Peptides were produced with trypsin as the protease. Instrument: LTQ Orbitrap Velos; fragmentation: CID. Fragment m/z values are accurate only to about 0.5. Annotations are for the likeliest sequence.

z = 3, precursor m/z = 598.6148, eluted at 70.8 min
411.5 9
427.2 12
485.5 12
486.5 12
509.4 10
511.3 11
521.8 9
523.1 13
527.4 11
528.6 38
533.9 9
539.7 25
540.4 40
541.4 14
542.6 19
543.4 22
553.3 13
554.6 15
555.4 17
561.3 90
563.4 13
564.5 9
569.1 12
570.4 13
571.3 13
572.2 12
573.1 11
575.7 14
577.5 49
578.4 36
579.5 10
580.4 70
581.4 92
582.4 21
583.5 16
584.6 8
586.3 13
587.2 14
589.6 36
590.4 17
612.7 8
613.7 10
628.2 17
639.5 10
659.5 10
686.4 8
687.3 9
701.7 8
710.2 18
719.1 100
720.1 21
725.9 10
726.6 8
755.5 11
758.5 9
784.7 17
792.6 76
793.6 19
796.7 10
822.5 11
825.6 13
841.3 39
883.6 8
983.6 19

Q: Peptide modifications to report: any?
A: Yes, list oxidation on M14.

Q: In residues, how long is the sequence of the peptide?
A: A total of 15 residues.

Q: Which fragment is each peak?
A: 540.4 y4+; 639.5 y5+; 710.2 y6+; 555.4 y9++; 612.7 y10++; 719.1 y12++; 792.6 y13++; 528.6 y13+++; 841.3 y14++; 561.3 y14+++; 570.4 b5+; 822.5 b7+; 485.5 b8++; 701.7 b12++; 541.4 y4+ iso1

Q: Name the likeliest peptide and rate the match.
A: LPFPDDHFDAVFAM[Oxidation]R
Confidence in the match: very strong, 99%

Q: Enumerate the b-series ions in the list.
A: b5, b7, b8 and b12.

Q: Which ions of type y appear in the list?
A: y4, y5, y6, y9, y10, y12, y13 and y14.

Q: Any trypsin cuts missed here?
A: No.